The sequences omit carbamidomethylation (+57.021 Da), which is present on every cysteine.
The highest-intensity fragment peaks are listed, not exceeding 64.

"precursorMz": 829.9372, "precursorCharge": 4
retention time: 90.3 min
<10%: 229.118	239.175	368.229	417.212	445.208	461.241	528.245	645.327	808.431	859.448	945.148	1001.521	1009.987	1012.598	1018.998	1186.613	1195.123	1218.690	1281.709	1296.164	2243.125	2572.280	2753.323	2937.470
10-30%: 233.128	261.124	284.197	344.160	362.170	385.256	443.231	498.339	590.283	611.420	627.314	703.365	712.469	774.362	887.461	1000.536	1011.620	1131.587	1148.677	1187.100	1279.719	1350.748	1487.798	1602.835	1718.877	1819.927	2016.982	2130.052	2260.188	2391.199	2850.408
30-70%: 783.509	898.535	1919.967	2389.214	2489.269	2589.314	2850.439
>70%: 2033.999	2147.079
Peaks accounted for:
  385.256 y3 +PLR
  498.339 y4 +L
  611.420 y5 +I
  712.469 y6 +T
  783.509 y7 +A
  898.535 y8 +D
  1011.620 y9 +I
  1148.677 y10 +H
  1279.719 y11 +M
  1350.748 y12 +A
  1487.798 y13 +H
  1602.835 y14 +D
  859.448 y15++ +D
  1919.967 y17 +TT
  2033.999 y18 +N
  2147.079 y19 +L
  2260.188 y20 +L
  2389.214 y21 +E
  1195.123 y21++
  2589.314 y23 +TV
  284.197 b3 +AVL
  368.229 y3-NH3
  2016.982 y18-NH3
  2130.052 y19-NH3
  2243.125 y20-NH3
  1186.613 y21-NH3++
  2572.280 y23-NH3
  229.118 VE internal
  233.128 PY-CO internal
  261.124 PY internal
  344.160 PYT-H2O internal
  362.170 PYT internal
  445.208 PSPY internal
  461.241 PYTV internal
  590.283 PYTVE internal
  645.327 PSPYTV internal
  703.365 PYTVEL internal
Sequence: AVLPSPYTVELLNTTDDHAMHIDATILPLR, 0.99
Mods: none | Formula: C148H238N38O46S | Calculated mass: 3315.7173 Da | Share of listed intensity explained: 71% | Cleavages seen: 20 of 29 | Source protein: Glycine amidinotransferase, mitochondrial (SMACR_06919, A0A8S8ZS72)

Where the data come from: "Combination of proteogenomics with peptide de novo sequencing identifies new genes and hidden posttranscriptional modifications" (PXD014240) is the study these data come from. The sample originates from Sordaria macrospora. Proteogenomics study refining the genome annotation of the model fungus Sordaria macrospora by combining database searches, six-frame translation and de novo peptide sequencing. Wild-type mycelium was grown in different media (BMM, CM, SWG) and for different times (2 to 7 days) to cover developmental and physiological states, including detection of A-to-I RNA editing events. Conditions of this sample: strain: R19027 (wild type); genotype: wild type; genome: PRJNA391581; material: mycelium; time: 7 days; medium: BMM liquid medium; method: trypsin digestion, pH 8. Enzymatic digestion was performed using trypsin.